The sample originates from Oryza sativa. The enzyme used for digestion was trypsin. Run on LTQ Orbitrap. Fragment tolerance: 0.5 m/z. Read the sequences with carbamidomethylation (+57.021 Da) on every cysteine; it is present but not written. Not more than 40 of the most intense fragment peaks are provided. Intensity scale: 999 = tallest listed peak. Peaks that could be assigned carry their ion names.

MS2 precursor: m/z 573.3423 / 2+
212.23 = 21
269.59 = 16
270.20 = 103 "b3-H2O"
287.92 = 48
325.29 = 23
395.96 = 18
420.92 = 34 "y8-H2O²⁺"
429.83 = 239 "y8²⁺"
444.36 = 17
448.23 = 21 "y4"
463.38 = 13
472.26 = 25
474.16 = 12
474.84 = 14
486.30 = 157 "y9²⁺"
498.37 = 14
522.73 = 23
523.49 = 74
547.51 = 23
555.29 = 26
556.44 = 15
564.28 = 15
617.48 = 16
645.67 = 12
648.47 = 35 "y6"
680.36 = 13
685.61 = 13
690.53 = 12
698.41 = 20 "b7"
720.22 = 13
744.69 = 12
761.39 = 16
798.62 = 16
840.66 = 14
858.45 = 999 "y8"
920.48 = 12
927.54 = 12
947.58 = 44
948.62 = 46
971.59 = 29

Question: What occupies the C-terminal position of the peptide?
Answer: Lysine (K).

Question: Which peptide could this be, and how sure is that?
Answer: SSIPLTVTISK
Certainty: firm

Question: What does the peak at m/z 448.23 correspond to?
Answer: That peak, m/z 448.23, is y4: the last 4 residues (TISK), charge 1+.